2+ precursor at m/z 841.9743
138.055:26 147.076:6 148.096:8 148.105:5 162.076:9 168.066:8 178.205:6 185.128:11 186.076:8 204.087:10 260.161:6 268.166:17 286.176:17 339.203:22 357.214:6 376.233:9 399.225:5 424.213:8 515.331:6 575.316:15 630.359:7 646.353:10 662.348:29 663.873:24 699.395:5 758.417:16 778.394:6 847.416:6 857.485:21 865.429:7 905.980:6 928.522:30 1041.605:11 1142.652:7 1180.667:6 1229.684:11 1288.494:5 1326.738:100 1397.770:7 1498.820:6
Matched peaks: y1 at 147.076, y2 at 260.161, y4 at 515.331, y5 at 630.359, y6 at 758.417, y7 at 857.485, y8 at 928.522, y9 at 1041.605, y10 at 1142.652, y11 at 1229.684, y12 at 1326.738, y12++ at 663.873, y13 at 1397.770, y13++ at 699.395, y14 at 1498.820, b2 at 185.128, b3 at 286.176, b4 at 357.214, b3-H2O at 268.166, b4-H2O at 339.203, internal PSTL at 399.225
First choice: LATAPSTLAVQDRVLQ
ID confidence: very high, 99%
Also possible: none
Mods: none
Formula: C73H127N21O24
Calculated mass: 1681.9363 Da
Share of listed intensity explained: 64%
Cleavages seen: 13 of 15
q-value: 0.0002
Source protein: Rhodanese domain-containing protein (LOC112282921, A0A7I4DPW0)
Protein positions: 678-693
Species: Physcomitrium patens
Observed mass: 1681.934 Da
Stretches of unproven order: L1-A2, R13-V14

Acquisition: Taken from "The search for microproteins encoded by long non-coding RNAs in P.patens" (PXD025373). The sample was obtained from Physcomitrium patens. Sample details: material: gametophore; extract: endogenous peptides. The experiment did not involve protease digestion of the sample. The instrument in this experiment was Q Exactive HF; ions were fragmented by HCD.